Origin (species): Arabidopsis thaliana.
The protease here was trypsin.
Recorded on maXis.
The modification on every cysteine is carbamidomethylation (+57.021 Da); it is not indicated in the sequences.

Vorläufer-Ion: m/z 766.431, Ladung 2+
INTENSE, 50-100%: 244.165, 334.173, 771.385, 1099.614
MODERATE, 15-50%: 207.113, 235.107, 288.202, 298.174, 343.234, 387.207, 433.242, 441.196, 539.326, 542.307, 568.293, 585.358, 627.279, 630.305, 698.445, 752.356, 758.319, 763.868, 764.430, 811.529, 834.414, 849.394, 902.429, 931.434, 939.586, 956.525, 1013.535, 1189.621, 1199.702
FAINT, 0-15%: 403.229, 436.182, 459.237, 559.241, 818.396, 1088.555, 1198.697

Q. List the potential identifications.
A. AYVVCQLLEIVPK
Estimated probability: 99%
Other possibilities: none

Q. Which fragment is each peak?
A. 207.113 -> a2, 235.107 -> b2, 244.165 -> y2, 334.173 -> b3, 343.234 -> y3, 433.242 -> b4, 585.358 -> y5, 698.445 -> y6, 811.529 -> y7, 834.414 -> b7, 939.586 -> y8, 1099.614 -> y9, 1189.621 -> b10, 1198.697 -> y10, 1199.702 -> y10 iso1

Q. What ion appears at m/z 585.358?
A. m/z 585.358 is identified as y5, representing the last 5 residues (EIVPK), charge 1+.

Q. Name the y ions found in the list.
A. y2, y3, y5, y6, y7, y8, y9 and y10.